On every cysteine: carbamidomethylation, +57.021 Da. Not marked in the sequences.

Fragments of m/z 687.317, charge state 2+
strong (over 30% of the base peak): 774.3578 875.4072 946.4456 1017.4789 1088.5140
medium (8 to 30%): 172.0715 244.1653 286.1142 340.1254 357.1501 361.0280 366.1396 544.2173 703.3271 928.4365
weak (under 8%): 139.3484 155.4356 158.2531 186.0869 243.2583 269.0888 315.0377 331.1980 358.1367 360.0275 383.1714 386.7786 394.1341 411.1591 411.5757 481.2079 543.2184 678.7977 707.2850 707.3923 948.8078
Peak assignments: 946.4456 = y9 | 1017.4789 = y10 | 875.4072 = y8 | 774.3578 = y7 | 1088.5140 = y11 | 357.1501 = b4 | 286.1142 = b3 | 172.0715 = b2 | 703.3271 = y6 | 244.1653 = y2 | 340.1254 = b4-NH3 | 928.4365 = y9-H2O | 411.1591 = b5-NH3 | 331.1980 = y3 | 678.7977 = precursor-NH3^2+ | 269.0888 = b3-NH3 | 481.2079 = b6-H2O | 186.0869 = internal-NA
Matches: {"NGNAAATAEENSPK": "almost certain, 99%"}
Modified residues: none; Calculated mass: 1372.6219 Da; Matched intensity: 80%; Bonds covered: 9 of 13; Source protein: Porphobilinogen deaminase (HMBS, P08397); Location: 4-17; Order not shown by the fragments: N1-G2, E9-N11, P13-K14

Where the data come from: Organism: Homo sapiens. Precursor fragmentation: HCD.